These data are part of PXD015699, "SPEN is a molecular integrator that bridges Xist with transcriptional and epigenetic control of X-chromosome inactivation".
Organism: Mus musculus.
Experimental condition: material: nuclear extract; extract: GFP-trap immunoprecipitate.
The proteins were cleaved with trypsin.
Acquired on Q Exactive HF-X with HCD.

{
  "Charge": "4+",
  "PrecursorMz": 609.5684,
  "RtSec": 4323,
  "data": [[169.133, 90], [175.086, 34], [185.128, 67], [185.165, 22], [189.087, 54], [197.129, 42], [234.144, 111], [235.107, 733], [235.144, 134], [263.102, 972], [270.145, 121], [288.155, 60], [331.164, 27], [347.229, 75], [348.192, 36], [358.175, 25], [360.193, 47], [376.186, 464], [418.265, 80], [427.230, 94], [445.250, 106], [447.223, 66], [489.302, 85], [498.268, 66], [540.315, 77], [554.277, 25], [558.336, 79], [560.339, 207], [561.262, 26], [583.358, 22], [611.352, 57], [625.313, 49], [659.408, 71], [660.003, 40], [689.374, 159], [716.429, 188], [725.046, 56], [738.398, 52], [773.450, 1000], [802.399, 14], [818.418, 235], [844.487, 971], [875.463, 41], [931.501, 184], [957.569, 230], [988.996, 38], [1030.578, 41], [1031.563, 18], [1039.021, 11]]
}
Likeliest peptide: YVPVSCEKEVEALLHLAHQNR - 0.90
Molecular formula: C107H171N31O32S; Share of listed intensity explained: 6%; Bond coverage: 7 of 20; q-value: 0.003; Order not shown by the fragments: Y1-V2, S5-L14, H18-R21
Peaks accounted for: [(235.144, "a2+"), (360.193, "b3+"), (554.277, "y4+"), (625.313, "y5+"), (725.046, "y19+++"), (738.398, "y6+"), (875.463, "y7+"), (988.996, "y17++")]
Likely interfering peptide: DFLAGGVAAAISK, charge 2, m/z 610.34; its peaks: y2+ 234.144, b2+ 263.102, y3+ 347.229, b3+ 376.186, y4+ 418.265, b4+ 447.223, y5+ 489.302, y6+ 560.339, b6+ 561.262, y7+ 659.408, y8+ 716.429, y9+ 773.450, y10+ 844.487, y11+ 957.569